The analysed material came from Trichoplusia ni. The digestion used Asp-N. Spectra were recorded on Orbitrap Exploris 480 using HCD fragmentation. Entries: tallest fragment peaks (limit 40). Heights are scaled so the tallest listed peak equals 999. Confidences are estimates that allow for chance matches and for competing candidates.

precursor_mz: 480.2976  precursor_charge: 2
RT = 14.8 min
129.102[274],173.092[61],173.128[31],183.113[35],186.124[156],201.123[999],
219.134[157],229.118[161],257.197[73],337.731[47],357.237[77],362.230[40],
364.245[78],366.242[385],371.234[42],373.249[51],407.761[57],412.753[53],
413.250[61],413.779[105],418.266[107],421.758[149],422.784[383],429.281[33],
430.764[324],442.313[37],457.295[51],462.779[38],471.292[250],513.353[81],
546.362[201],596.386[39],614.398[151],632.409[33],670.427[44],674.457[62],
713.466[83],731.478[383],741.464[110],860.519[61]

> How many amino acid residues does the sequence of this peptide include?
9 amino acid residues.

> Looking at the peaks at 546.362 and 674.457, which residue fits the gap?
The residue matching the gap of 128.095 is lysine (K), residue mass 128.095.

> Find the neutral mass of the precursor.
Take the m/z, subtract 1.00728, multiply what remains by 2, and you get 958.581 Da.

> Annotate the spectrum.
219.134 y2, 418.266 y4, 546.362 y5, 674.457 y6, 337.731 y6++, 731.478 y7, 366.242 y7++, 422.784 y8++, 229.118 b2, 670.427 b6, 741.464 b7, 371.234 b7++, 421.758 b8++, 713.466 y7-H2O, 357.237 y7-H2O++, 413.779 y8-H2O++, 362.230 b7-H2O++, 412.753 b8-H2O++, 413.250 b8-NH3++, 201.123 a2, 471.292 p-H2O++, 173.092 AT internal, 186.124 GK internal, 257.197 KK internal, 429.281 KKAT internal, 442.313 GKKK internal

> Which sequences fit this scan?
1. DLGKKKATV (0.99)

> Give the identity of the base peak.
The annotation at m/z 201.123 is a2, which stands for the first 2 residues (DL), charge 1+, minus CO.